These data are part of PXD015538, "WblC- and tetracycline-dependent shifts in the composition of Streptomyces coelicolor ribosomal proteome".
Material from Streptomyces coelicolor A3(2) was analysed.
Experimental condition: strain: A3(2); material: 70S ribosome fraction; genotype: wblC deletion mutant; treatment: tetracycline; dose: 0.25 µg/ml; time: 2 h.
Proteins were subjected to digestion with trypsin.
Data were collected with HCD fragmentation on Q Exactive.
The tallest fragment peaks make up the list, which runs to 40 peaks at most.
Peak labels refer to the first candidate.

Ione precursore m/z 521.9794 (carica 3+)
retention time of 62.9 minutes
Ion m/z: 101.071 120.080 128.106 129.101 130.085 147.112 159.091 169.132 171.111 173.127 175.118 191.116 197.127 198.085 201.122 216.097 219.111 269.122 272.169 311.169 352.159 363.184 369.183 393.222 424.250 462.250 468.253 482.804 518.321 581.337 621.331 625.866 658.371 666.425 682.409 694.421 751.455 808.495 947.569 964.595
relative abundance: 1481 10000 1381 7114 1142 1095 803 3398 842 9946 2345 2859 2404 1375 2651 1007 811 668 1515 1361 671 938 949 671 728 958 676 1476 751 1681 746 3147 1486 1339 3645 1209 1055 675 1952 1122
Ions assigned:
  173.127 a2
  682.409 y13 2+
  625.866 y12 2+
  201.122 b2
  175.118 y1
  947.569 y8-NH3
  272.169 y2
  482.804 y8 2+
  198.085 internal GGT-H2O
  311.169 internal PVN
  964.595 y8
  751.455 y6-NH3
  216.097 internal GGT
  518.321 y9 2+
  424.250 internal PVNL
Ranking:
  TVLGGTAPVNLLRPR | 90%
Elemental formula: C69H122N22O19 | Theoretical neutral mass: 1562.9257 Da | Share of listed intensity explained: 43% | Backbone bonds with an ion: 6 of 14 | Source protein: Helicase protein (SCO2952, Q9L1U3) | Protein's organism: Streptomyces coelicolor | Observed mass: 1562.916 Da | Residues whose order the peaks leave open: T1-V2, G4-T6, P8-R13